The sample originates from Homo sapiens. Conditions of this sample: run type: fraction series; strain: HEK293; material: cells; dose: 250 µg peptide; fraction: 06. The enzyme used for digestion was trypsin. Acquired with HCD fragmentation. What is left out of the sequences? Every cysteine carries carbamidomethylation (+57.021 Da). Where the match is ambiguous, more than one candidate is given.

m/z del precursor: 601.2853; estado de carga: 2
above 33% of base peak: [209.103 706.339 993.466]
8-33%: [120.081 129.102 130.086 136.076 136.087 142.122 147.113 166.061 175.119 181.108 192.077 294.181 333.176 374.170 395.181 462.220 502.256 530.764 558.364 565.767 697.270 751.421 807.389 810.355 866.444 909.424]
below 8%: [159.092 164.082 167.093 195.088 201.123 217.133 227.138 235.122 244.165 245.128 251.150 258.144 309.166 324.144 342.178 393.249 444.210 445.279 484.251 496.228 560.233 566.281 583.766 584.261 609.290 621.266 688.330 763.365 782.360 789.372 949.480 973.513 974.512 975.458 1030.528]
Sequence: AHWTPFEGQ[+0.9840]K (secure, 99%)
Formula: C56H76N14O16 | Calculated mass: 1200.5564 Da | Error: -0.3 ppm | Source protein: Multifunctional protein CAD (CAD, P27708) | Location: 1769-1778 | Taxon: Homo sapiens | Order taken from the database: G8-Q9
What each peak is: 120.08 is imm F | 129.10 is y1-H2O | 130.09 is y1-NH3 | 147.11 is y1 | 159.09 is imm W | 181.11 is a2 | 209.10 is b2 | 217.13 is int PF-CO | 245.13 is int PF | 258.14 is y2-H2O | 324.14 is int HW | 333.18 is y3 | 374.17 is int PFE | 395.18 is b3 | 444.21 is y4-H2O | 462.22 is y4 | 496.23 is b4 | 560.23 is int PFEGQ[+0.9840] | 565.77 is y9²⁺ | 609.29 is y5 | 688.33 is y6-H2O | 706.34 is y6 | 789.37 is y7-H2O | 807.39 is y7 | 975.46 is y8-H2O | 993.47 is y8